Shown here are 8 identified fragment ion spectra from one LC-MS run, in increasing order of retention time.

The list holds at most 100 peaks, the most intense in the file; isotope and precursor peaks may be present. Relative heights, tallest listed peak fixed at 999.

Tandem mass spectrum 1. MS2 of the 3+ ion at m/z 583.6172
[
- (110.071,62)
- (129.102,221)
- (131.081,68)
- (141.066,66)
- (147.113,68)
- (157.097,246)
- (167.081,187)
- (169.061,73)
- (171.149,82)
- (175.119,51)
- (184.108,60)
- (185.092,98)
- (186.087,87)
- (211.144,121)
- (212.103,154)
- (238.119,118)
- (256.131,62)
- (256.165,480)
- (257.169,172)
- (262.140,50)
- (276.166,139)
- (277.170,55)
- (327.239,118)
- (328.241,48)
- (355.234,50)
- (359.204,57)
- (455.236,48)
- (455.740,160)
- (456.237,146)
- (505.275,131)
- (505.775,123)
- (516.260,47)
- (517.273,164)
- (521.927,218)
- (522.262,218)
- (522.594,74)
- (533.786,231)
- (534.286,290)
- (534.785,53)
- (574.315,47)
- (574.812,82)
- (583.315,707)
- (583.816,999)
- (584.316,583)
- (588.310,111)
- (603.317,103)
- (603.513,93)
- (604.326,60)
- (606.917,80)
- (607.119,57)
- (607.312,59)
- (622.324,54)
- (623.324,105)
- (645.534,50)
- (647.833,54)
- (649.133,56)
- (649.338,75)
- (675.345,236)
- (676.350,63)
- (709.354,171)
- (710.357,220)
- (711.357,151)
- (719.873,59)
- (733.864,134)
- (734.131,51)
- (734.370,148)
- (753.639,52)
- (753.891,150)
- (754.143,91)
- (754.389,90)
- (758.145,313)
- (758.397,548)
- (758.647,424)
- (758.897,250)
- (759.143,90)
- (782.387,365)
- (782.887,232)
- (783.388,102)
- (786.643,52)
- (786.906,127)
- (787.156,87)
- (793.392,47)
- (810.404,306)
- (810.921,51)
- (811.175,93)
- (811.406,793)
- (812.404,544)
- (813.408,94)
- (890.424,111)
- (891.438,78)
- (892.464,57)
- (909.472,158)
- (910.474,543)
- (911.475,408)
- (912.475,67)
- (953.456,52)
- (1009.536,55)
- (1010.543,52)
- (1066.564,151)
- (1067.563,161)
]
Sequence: ANPGDAAAKADYEAKEK (fairly confident, 90%)
Mass error: -4.5 ppm
Cleavages seen: 5 of 16
Stretches of unproven order: A1-N2, G4-D5, A6-K9, A10-E16
What each peak is:
y1-H2O 129.102
y1 147.113
b2-NH3 169.061
b2 186.087
y15+++ 521.927
y15+++ isotope 522.262
y15+++ 2nd isotope 522.594
y11-H2O++ 603.317
y12++ 647.833
y14++ 733.864
y14++ isotope 734.370
y15++ 782.387
y15++ isotope 782.887
y15++ 2nd isotope 783.388
y8 953.456
Another precursor seems to contribute: VGVVTSTKMDK (2+), giving b2 157.097, b3 256.165, y2 262.140, b4 355.234, y5 622.324, y6 709.354, y7 810.404, y8 909.472

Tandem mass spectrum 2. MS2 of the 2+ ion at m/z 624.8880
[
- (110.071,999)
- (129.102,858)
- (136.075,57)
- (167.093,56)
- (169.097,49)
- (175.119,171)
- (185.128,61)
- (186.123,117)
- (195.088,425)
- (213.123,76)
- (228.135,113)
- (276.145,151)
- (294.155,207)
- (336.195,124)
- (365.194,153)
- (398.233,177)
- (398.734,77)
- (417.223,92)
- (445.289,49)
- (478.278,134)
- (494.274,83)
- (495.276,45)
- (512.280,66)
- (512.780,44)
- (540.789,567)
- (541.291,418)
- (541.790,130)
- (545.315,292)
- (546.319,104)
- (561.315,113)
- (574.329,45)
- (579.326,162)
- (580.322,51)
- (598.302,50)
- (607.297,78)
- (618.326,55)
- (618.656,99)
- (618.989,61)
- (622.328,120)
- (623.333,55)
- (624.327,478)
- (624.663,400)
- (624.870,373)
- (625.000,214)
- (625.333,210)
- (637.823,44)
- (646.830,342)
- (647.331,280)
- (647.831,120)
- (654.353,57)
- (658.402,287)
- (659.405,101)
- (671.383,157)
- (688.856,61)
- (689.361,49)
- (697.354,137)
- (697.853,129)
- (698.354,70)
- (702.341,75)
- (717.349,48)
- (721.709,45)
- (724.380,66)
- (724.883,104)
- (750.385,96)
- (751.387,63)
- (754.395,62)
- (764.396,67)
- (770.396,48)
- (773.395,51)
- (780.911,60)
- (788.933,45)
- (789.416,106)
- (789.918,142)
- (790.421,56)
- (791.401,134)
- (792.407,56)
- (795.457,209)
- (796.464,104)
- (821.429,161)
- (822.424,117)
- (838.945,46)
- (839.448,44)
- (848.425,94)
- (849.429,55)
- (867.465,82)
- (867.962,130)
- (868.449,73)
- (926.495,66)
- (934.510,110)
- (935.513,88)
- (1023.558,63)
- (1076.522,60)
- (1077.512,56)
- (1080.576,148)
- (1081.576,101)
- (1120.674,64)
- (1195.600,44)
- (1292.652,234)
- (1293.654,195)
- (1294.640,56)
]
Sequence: KGAYLLNKTLK (fairly confident, 90%)
Mass error: +1.0 ppm
Cleavages seen: 2 of 10
Stretches of unproven order: A3-K11
What each peak is:
y1-H2O 129.102
imm(Y) 136.075
b2-NH3 169.097
b2 186.123
y10 1120.674
Another precursor seems to contribute: HGVALTPDGPMHIKNQR (3+), giving y1 175.119, b2 195.088, b3 294.155, b4 365.194, y3 417.223, b5 478.278, y4 545.315, b6 579.326, y5 658.402, b8 791.401, y6 795.457, b9 848.425, y7 926.495, y8 1023.558, b11 1076.522, y9 1080.576, y10 1195.600, y11 1292.652

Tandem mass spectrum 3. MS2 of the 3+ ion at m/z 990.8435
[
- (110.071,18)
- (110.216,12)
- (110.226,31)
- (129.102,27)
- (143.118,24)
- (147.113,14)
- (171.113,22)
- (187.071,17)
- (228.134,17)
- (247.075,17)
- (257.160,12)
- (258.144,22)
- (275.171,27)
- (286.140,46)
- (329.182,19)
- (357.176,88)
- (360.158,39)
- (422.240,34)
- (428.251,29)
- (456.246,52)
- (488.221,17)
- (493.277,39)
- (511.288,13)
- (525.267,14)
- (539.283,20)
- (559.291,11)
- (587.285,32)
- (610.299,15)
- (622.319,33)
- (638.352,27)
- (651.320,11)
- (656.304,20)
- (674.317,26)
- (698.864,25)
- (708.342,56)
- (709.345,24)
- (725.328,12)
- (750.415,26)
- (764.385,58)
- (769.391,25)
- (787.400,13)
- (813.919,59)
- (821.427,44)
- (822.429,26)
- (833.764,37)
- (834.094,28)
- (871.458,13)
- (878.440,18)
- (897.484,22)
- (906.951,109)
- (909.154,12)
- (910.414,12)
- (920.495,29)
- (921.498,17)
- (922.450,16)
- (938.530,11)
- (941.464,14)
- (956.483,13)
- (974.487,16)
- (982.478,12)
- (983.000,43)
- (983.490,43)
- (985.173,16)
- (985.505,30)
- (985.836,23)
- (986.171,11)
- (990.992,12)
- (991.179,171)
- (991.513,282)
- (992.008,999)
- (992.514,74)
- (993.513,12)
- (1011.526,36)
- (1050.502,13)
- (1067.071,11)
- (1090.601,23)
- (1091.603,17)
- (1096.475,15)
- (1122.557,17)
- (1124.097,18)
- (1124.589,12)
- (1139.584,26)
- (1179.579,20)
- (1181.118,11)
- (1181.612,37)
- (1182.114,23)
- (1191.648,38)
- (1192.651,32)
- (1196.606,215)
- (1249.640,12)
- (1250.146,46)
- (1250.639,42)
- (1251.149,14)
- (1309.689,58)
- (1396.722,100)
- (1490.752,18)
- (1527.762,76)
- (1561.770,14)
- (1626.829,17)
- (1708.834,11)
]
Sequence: MDIIHDNAADLSALNGKTVAVIGYGAQGR (confident, 99%)
Mass error: +1.9 ppm
Cleavages seen: 13 of 28
Stretches of unproven order: M1-D2, N7-A8, A9-D10, L11-K17, V19-A20, Y24-R29
What each peak is:
imm(H) 110.071
b2 247.075
b3 360.158
b5 610.299
y6 651.320
y7 708.342
y7 isotope 709.345
b6 725.328
y8 821.427
y8 isotope 822.429
b8 910.414
y9 920.495
y9 isotope 921.498
precursor-NH3+++ 985.173
precursor-NH3+++ isotope 985.505
precursor-NH3+++ 2nd isotope 985.836
precursor-NH3+++ 3rd isotope 986.171
y11 1090.601
y11 isotope 1091.603
b10 1096.475
y24++ 1181.118
y12 1191.648
y12 isotope 1192.651
y25++ 1249.640

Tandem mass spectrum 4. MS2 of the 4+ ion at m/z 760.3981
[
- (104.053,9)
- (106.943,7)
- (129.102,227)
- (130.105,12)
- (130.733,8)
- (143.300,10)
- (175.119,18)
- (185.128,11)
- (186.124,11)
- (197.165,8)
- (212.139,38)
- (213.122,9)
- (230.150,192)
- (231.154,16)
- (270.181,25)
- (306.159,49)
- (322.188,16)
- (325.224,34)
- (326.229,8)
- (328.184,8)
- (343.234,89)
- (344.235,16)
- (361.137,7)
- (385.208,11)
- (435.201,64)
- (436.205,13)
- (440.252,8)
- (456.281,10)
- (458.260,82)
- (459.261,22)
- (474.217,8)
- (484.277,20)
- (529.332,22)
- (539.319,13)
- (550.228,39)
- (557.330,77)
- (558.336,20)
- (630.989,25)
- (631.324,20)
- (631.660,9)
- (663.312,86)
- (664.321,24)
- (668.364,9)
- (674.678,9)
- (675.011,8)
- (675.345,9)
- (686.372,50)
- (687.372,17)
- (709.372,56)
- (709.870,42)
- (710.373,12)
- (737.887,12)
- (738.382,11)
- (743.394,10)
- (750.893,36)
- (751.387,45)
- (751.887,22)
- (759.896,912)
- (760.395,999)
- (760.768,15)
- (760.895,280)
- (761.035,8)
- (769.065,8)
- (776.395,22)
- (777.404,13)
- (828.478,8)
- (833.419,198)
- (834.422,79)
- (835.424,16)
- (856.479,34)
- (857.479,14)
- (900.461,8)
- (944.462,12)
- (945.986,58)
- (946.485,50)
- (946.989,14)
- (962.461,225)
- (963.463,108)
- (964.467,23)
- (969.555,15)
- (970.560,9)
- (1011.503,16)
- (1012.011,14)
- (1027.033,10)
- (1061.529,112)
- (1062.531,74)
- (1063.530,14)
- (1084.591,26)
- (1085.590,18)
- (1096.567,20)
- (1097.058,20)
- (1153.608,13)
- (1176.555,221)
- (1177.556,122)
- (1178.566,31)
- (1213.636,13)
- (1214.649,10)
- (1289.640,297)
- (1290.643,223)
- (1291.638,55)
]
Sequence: GTSDIFLLGIMPQGSSVKKGESVAQADFR (fairly confident, 90%)
Mass error: +3.0 ppm
Cleavages seen: 10 of 28
Stretches of unproven order: G1-D4, F6-L7, G9-I10, P12-Q13, G14-V17, K18-D27
What each peak is:
imm(M) 104.053
y1 175.119
y2 322.188
b4 361.137
b5 474.217
y18+++ 630.989
y18+++ isotope 631.324
y18+++ 2nd isotope 631.660
y12++ 668.364
y19+++ 674.678
y19+++ isotope 675.011
y19+++ 2nd isotope 675.345
y13-NH3++ 709.372
y13-NH3++ isotope 709.870
y13-NH3++ 2nd isotope 710.373
precursor++++ 760.395
y22+++ 769.065
y16++ 833.419
y18++ 945.986
y18++ isotope 946.485
y18++ 2nd isotope 946.989
y19++ 1011.503
y19++ isotope 1012.011
y21++ 1096.567
Another precursor seems to contribute: TKLDVEGILDEMR (2+), giving b2 230.150, y2 306.159, b3 343.234, y3 435.201, b4 458.260, y4 550.228, b5 557.330, y5 663.312, b6 686.372, b7 743.394, y6 776.395, b8 856.479, y8 962.461, b9 969.555, y9 1061.529, b10 1084.591, y10 1176.555, b11 1213.636, y11 1289.640

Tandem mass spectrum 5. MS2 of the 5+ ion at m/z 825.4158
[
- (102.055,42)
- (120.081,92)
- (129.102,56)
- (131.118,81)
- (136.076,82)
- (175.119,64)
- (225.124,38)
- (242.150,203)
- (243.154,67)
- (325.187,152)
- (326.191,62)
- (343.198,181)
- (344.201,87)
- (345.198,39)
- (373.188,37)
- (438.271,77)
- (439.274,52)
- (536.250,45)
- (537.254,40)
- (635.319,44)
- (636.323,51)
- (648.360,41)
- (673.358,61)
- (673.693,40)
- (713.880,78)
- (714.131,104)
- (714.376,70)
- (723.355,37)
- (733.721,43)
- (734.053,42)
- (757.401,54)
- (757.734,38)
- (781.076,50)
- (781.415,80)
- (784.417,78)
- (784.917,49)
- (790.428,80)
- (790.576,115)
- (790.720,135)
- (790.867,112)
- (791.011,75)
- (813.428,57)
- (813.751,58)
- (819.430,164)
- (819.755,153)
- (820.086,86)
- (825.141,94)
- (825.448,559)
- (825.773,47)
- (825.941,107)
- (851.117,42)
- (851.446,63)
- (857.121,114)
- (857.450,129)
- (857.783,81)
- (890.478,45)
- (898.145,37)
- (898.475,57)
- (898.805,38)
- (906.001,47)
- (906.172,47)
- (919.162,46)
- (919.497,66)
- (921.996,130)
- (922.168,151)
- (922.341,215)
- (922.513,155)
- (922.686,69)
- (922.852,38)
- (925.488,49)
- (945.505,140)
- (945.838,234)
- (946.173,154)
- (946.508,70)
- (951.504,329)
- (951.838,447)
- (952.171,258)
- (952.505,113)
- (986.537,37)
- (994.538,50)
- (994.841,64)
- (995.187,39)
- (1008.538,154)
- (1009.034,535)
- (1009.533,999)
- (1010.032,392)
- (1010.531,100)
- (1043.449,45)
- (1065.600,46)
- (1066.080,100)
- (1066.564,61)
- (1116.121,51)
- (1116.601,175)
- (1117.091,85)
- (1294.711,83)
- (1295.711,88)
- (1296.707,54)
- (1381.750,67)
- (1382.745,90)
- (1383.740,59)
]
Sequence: YATMLDSFNVEPSVLDAAYAAQRGGADSITLHVRGDRR (fairly confident, 90%)
Mass error: +2.1 ppm
Cleavages seen: 10 of 37
Stretches of unproven order: Y1-N9, S13-V14, Y19-R37
What each peak is:
imm(E) 102.055
imm(F) 120.081
imm(Y) 136.076
y1 175.119
y20+++ 733.721
y20+++ isotope 734.053
y21+++ 757.401
y21+++ isotope 757.734
y22+++ 781.076
y22+++ isotope 781.415
y23+++ 819.430
y24+++ 857.121
y24+++ isotope 857.450
y24+++ 2nd isotope 857.783
y26+++ 919.162
y26+++ isotope 919.497
y27+++ 951.504
y27+++ isotope 951.838
y27+++ 2nd isotope 952.171
y27+++ 3rd isotope 952.505
y28+++ 994.538
y19-H2O++ 1009.533
y19-H2O++ isotope 1010.032
y19-H2O++ 2nd isotope 1010.531
b9 1043.449

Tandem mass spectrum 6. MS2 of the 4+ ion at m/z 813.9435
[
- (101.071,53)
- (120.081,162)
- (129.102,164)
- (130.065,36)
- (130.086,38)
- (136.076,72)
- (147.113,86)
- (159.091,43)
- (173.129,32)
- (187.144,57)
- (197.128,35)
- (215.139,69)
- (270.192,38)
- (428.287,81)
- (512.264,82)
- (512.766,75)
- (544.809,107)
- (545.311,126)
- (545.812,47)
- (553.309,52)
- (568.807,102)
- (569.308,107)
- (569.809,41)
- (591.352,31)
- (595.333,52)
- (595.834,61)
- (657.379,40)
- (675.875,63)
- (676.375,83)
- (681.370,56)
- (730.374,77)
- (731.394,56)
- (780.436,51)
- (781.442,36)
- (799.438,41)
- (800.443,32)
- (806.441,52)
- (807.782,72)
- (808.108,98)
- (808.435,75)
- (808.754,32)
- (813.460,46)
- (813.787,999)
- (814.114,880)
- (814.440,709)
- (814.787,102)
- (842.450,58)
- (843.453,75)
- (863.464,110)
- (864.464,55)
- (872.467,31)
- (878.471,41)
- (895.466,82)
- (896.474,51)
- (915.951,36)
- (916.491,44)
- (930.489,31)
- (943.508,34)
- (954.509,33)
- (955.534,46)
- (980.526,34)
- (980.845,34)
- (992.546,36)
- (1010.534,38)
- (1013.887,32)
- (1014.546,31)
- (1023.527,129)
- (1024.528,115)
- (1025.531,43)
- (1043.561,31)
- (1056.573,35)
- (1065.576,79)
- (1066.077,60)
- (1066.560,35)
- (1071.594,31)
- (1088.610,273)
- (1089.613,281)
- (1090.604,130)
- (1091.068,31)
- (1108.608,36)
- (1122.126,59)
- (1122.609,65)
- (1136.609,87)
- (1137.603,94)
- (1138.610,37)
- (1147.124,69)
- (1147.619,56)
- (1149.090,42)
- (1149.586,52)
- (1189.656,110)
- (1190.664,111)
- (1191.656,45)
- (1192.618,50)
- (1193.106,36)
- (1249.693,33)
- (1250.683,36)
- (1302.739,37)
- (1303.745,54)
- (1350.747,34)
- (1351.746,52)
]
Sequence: LTVSLLNKSPNVQDLRYMGIFGGSAYPIAK (fairly confident, 90%)
Mass error: +2.2 ppm
Cleavages seen: 13 of 29
Stretches of unproven order: L1-T2, S4-K8, P10-N11, V12-D14, L15-G19, G23-A25, P27-A29
What each peak is:
imm(Q) 101.071
imm(F) 120.081
y1-H2O 129.102
y1-NH3 130.086
imm(Y) 136.076
y1 147.113
a2 187.144
b2-H2O 197.128
b2 215.139
y4 428.287
y11-H2O++ 553.309
y5 591.352
y8 806.441
y9 863.464
y9 isotope 864.464
y16++ 872.467
y27+++ 980.526
y10 1010.534
y19++ 1043.561
b19-H2O++ 1056.573
b19++ 1065.576
b19++ isotope 1066.077
b20++ 1122.126
y21++ 1149.090
y21++ isotope 1149.586
y22++ 1192.618
Another precursor seems to contribute: RIPADQVDQLLTPIFDREAIK (3+), giving b2 270.192, b6 681.370, b7 780.436, y7 878.471, b8 895.466, b9 1023.527, y9 1088.610, b10 1136.609, y10 1189.656, b11 1249.693, y11 1302.739, b12 1350.747

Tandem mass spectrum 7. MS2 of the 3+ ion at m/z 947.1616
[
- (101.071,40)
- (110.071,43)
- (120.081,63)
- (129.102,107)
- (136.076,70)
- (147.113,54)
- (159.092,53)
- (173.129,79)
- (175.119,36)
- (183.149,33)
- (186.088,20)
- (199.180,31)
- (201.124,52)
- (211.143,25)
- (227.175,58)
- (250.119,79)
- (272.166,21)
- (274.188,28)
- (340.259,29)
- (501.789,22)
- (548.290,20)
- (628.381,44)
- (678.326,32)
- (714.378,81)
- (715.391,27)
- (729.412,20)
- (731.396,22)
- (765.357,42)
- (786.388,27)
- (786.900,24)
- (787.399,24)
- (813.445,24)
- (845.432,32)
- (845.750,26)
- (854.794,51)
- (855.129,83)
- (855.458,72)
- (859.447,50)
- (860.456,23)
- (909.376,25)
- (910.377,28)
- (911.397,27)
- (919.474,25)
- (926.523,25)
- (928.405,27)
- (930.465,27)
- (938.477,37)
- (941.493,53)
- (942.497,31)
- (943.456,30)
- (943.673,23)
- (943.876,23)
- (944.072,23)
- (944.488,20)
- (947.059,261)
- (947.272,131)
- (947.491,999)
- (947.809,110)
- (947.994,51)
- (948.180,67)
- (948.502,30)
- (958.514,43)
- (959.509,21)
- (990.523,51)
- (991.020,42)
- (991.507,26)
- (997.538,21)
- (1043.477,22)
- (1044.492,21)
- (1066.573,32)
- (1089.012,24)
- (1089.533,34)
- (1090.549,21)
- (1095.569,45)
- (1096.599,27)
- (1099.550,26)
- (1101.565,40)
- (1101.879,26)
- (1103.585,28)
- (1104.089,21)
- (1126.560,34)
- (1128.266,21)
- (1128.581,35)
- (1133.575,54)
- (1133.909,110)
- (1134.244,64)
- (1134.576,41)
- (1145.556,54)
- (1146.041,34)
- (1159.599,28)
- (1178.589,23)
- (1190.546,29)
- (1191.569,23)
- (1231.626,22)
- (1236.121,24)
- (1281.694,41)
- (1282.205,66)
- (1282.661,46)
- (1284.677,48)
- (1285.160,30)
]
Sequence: NYPFLEDHNIKFLIHVCGAPVWVK (fairly confident, 90%)
Mass error: -1.8 ppm
Cleavages seen: 6 of 23
Stretches of unproven order: N1-Y2, P3-I14, C17-A19, P20-V23
What each peak is:
imm(H) 110.071
imm(F) 120.081
y1-H2O 129.102
imm(Y) 136.076
y1 147.113
imm(W) 159.092
a2 250.119
y10++ 548.290
y5 628.381
y22+++ 854.794
y22+++ isotope 855.129
y22+++ 2nd isotope 855.458
y8 859.447
y8 isotope 860.456
b15++ 941.493
y9 958.514
y9 isotope 959.509
y10 1095.569
y22++ 1281.694
y22++ isotope 1282.205

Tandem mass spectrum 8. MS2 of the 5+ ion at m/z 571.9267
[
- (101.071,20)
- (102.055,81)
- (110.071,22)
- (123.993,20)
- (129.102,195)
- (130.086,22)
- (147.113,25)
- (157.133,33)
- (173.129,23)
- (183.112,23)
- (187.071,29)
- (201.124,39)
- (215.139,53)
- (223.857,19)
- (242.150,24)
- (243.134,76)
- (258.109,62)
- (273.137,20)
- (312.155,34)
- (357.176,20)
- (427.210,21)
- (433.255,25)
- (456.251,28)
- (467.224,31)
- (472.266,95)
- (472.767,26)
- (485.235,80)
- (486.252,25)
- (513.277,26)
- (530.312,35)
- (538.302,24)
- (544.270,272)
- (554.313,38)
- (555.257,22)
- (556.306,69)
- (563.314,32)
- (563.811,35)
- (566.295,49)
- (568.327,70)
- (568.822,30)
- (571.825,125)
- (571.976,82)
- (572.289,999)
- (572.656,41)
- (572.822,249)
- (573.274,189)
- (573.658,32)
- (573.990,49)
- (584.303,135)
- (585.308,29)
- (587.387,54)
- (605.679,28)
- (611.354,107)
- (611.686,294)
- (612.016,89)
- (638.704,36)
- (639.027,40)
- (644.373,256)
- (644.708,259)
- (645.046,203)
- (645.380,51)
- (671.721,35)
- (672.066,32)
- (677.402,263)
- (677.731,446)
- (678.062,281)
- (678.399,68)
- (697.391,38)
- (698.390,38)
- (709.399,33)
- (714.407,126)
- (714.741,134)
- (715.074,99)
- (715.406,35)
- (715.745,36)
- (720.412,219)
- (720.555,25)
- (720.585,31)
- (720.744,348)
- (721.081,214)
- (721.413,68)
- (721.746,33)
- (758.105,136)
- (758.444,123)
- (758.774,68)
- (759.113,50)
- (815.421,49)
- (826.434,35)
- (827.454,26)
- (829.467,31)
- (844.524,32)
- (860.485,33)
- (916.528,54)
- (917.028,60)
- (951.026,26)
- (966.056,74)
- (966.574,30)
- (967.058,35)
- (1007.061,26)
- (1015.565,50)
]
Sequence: AGELGGVLEVVLNRLAEYQEKAQKLK (fairly confident, 90%)
Mass error: +1.9 ppm
Cleavages seen: 11 of 25
Stretches of unproven order: A1-E3, L4-G6, L12-E17, Y18-Q19, E20-K21, A22-L25
What each peak is:
a2 101.071
imm(E) 102.055
y1-H2O 129.102
y1-NH3 130.086
y1 147.113
b3 258.109
internal GELG 357.176
b6-H2O 467.224
b6 485.235
a7 556.306
b7-H2O 566.295
y9++ 568.327
b7 584.303
b7 isotope 585.308
y5 587.387
y15+++ 611.354
y16+++ 644.373
y16+++ isotope 644.708
y16+++ 2nd isotope 645.046
y16+++ 3rd isotope 645.380
y17+++ 677.402
y17+++ isotope 677.731
y17+++ 2nd isotope 678.062
y17+++ 3rd isotope 678.399
b8 697.391
y18+++ 720.412
y18+++ isotope 720.744
y18+++ 2nd isotope 721.081
y18+++ 3rd isotope 721.413
y19+++ 758.105
y19+++ isotope 758.444
y19+++ 2nd isotope 758.774
y19+++ 3rd isotope 759.113
b9 826.434
y7 844.524
y15++ 916.528
y15++ isotope 917.028
y16++ 966.056

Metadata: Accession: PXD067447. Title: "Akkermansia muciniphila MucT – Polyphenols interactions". Species sampled: Akkermansia muciniphila ATCC BAA-835. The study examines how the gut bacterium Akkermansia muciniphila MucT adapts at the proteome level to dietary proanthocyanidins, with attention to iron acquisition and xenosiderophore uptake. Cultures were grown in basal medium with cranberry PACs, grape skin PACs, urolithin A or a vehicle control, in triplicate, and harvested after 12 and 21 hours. Sample conditions: strain: MucT (ATCC BAA-835); material: cells; medium: basal medium; treatment: vehicle control; time: 21 h. The enzyme used for digestion was trypsin. Setup: Orbitrap Exploris 480, HCD.